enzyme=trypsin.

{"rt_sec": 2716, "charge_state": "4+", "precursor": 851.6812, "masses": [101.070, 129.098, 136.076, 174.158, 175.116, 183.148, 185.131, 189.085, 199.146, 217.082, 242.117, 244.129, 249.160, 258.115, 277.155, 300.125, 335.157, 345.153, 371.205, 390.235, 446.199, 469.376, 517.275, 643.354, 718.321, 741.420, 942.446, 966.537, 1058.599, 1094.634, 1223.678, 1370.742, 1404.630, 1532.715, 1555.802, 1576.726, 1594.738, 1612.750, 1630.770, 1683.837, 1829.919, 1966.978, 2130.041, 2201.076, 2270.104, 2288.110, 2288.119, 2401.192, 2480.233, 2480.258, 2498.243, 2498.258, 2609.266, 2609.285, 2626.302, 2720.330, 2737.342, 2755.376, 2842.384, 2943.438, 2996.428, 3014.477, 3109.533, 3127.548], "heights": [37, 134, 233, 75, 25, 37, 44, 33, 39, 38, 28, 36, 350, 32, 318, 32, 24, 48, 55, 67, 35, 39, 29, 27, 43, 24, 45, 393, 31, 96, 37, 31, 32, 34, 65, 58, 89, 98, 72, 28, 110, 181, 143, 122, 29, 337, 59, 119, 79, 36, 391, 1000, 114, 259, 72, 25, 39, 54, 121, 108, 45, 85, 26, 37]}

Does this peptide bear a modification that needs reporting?
No modifications to list.

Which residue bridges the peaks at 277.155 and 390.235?
Measured gap 113.080 versus residue mass 113.084: a match to leucine or isoleucine (L/I).

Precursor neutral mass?
A neutral mass of 3402.696 Da follows from (m/z − 1.00728) × 4.

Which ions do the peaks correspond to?
y6 741.420
y8 966.537
y9 1094.634
y10 1223.678
y11 1370.742
y15 1829.919
y16 1966.978
y17 2130.041
y18 2201.076
y19 2288.110
y20 2401.192
y21 2498.243
y22 2626.302
y24 2842.384
y25 2943.438
y26 3014.477
y27 3127.548
b2 277.155
b3 390.235
y19-H2O 2270.104
y21-H2O 2480.233
y22-NH3 2609.285
y23-H2O 2737.342
y26-H2O 2996.428
y27-H2O 3109.533
a2 249.160
int. TS 189.085
int. SE 217.082
Q immonium 101.070
Y immonium 136.076

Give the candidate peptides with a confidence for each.
YLIATSEQPISAYHSGEWFEKPQEQLPVR [99%]

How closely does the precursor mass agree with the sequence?
Error in ppm: +2.1 (calculated m/z 851.6794).

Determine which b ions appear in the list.
b2 and b3.

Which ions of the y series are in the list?
y6, y8, y9, y10, y11, y15, y16, y17, y18, y19, y20, y21, y22, y24, y25, y26 and y27.